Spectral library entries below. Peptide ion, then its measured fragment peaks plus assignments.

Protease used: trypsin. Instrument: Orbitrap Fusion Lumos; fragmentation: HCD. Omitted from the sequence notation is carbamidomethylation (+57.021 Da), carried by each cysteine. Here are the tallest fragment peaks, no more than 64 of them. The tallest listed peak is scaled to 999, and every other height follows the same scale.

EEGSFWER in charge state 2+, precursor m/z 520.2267
- 490.24 <999> y3
- 781.36 <945> y6
- 637.31 <697> y4
- 203.10 <647>
- 178.27 <559>
- 120.08 <469> imm(F)
- 300.06 <447>
- 241.08 <425> b2-18
- 299.06 <384>
- 615.38 <363>
- 304.16 <358> y2
- 175.12 <345> y1
- 231.10 <327> a2
- 367.12 <285>
- 416.04 <255>
- 281.05 <246>
- 350.17 <234>
- 178.26 <226>
- 213.09 <217>
- 516.31 <200>
- 724.34 <194> y5
- 385.14 <171> b4-18
- 149.04 <163>
- 714.45 <152>
- 136.08 <146>
- 117.07 <141> int. GS-28
- 159.09 <129> imm(W)
- 147.11 <125>
- 851.40 <123>
- 102.05 <123> a1
- 327.13 <122>
- 486.20 <118>
- 319.16 <116> y4^2
- 707.41 <116>
- 195.08 <113>
- 345.98 <112>
- 259.09 <109> b2
- 129.10 <108>
- 167.06 <105>
- 415.04 <104>
- 537.30 <99>
- 828.49 <97>
- 514.19 <94>
- 456.32 <90>
- 203.07 <84>
- 185.09 <82>
- 360.03 <82>
- 207.11 <80>
- 357.14 <78>
- 426.20 <76>
- 145.06 <70> int. GS
- 344.97 <69>
- 171.11 <65>
- 190.05 <64>
- 129.07 <63>
- 359.03 <62>
- 594.30 <58>
- 260.20 <57>
- 503.27 <57>
- 298.10 <56> b3-18
- 763.35 <55> y6-18
- 130.09 <54>
- 249.16 <53>
- 110.07 <53>
Est. probability: 99%